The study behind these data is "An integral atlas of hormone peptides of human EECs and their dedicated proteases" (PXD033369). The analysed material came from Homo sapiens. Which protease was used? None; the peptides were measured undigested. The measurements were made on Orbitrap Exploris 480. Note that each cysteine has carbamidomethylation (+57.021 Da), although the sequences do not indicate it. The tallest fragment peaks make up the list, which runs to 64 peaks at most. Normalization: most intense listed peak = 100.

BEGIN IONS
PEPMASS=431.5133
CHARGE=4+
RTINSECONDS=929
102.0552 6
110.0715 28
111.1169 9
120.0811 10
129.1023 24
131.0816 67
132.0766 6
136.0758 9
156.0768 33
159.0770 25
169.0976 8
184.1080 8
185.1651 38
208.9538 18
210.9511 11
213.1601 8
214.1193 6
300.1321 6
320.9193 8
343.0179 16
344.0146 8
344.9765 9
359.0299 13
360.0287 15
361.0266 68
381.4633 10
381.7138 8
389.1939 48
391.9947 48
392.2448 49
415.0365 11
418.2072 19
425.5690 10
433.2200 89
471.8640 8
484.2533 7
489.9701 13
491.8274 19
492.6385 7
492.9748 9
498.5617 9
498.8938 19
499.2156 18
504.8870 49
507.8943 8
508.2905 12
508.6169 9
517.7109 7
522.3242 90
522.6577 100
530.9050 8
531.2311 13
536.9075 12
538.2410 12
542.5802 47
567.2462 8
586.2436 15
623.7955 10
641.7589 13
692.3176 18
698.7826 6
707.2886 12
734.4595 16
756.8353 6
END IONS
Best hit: SAPGGGSKVPQKKVKLAA
Reliability: low
Fragment matches:
y9^2: 491.83
y15^2: 734.46
y15^3: 489.97
y16^3: 522.32
y16^4: 391.99
b2: 159.08
a2: 131.08
y16^4 isotope: 392.24
y16^3 isotope: 522.66